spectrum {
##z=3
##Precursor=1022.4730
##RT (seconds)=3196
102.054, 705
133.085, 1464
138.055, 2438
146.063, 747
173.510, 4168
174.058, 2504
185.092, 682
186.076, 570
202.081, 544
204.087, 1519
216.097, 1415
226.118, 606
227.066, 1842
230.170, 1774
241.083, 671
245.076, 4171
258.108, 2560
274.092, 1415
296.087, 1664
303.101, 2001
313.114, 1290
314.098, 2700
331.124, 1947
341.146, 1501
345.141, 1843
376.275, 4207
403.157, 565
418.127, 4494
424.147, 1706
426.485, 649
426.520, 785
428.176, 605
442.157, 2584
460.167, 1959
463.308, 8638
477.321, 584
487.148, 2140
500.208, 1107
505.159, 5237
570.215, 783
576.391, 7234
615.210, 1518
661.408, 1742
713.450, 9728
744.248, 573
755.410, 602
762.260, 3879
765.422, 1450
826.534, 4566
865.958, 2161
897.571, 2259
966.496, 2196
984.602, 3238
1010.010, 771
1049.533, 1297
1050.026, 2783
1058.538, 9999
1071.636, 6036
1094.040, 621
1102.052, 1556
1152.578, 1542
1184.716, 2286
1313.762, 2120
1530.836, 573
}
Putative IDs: {"[Acetyl]-MEDSQETSPSSNNSSEELSSALHLSK[TMT6plex]": "almost certain"}
Mods: acetylation on the N-terminus and a TMT 6/10/11-plex tag on K26; Elemental formula: C121[13C]4H202N33[15N]O53S; Monoisotopic mass: 3064.3982 Da; Matched intensity: 80%; Cleavages seen: 21 of 25; From protein: N-terminal EF-hand calcium-binding protein 1 (NECAB1, Q8N987); Position in protein: 1-26; Taxon: Homo sapiens; Stretches of unproven order: Q5-E6, S11-N12, N13-S14, S15-E16
Ions assigned:
376.275  y1 +K[TMT6plex]
463.308  y2 +S
576.391  y3 +L
713.450  y4 +H
826.534  y5 +L
897.571  y6 +A
984.602  y7 +S
1071.636  y8 +S
1184.716  y9 +L
1313.762  y10 +E
765.422  y12^2+ +SE
865.958  y14^2+ +NS
966.496  y16^2+ +SN
1010.010  y17^2+ +S
1058.538  y18^2+ +P
1102.052  y19^2+ +S
1152.578  y20^2+ +T
174.058  b1 +[Acetyl]-M
303.101  b2 +E
418.127  b3 +D
505.159  b4 +S
762.260  b6 +QE
1049.533  y18-H2O^2+
1050.026  y18-NH3^2+
487.148  b4-H2O
615.210  b5-H2O
744.248  b6-H2O
146.063  a1
185.092  int SP
202.081  int SN
216.097  int SQ
227.066  int ED-H2O
245.076  int ED
258.108  int QE
313.114  int DSQ-H2O
331.124  int DSQ
345.141  int SQE
403.157  int SSNN
460.167  int EDSQ
500.208  int PSSNN
102.054  Imm-E
230.170  cleaved tag

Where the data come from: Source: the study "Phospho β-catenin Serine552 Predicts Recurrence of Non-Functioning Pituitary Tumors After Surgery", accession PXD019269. Sample origin: Homo sapiens. Phosphoproteomic comparison of non-functioning pituitary neuroendocrine tumours grouped as non-invasive/non-recurrent, invasive and recurrent, aiming to find phosphorylation markers of recurrence after surgery. Tumour lysates were pooled per subgroup, TMT 4-plex labelled, combined, fractionated into 12 fractions and each fraction run in duplicate. SDS lysis of frozen tumour tissue, pooling per subgroup, trypsin digestion, TMT 4-plex labelling, basic pH RP fractionation into 12 fractions, TiO2 phosphopeptide enrichment; nanoLC-MS/MS on Orbitrap Fusion/Velos, HCD, data-dependent. Recorded for this sample: material: pituitary tumour tissue; clinical group: non-functioning pituitary tumour; extract: TiO2 phosphopeptide enrichment; tmt channels: non-invasive/non-recurrent (126), invasive (127, 129), recurrent (130); fraction: bRPLC fraction 9. Proteins were subjected to digestion with trypsin. MS/MS fragmentation: HCD.